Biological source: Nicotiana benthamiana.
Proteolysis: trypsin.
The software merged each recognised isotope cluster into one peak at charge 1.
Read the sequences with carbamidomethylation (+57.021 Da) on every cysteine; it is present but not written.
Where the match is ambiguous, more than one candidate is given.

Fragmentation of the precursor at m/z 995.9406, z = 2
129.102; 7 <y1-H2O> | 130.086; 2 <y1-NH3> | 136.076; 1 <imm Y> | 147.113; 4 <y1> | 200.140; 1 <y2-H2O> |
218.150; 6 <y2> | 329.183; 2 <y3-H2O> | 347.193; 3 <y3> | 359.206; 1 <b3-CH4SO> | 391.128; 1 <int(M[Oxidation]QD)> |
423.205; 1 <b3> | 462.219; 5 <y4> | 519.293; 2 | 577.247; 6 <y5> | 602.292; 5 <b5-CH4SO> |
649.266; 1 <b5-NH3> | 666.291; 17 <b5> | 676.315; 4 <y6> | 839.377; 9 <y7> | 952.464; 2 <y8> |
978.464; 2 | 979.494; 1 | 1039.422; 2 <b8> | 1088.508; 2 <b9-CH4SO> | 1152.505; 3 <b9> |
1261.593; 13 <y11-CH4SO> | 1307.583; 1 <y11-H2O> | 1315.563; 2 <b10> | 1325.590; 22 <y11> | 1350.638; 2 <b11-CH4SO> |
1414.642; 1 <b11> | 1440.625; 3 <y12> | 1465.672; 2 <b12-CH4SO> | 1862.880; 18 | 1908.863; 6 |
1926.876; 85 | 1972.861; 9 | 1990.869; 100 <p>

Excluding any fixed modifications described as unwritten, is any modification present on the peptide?
Yes, as follows: oxidation on M3 and oxidation on M7.

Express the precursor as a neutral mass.
It is 1989.867 Da, since (m/z − 1.00728) × 2 gives that value.

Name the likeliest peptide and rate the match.
KFM[Oxidation]QDPM[Oxidation]EIYVDDEAK (near certain, 99%)

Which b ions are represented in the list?
b3, b5, b8, b9, b10 and b11.

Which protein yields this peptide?
DEAD-box ATP-dependent RNA helicase 56-like isoform X1 (LOC104211317, A0A1U7V108, Nicotiana sylvestris), residues 243 to 258; it is shared, with other genes numbering 6.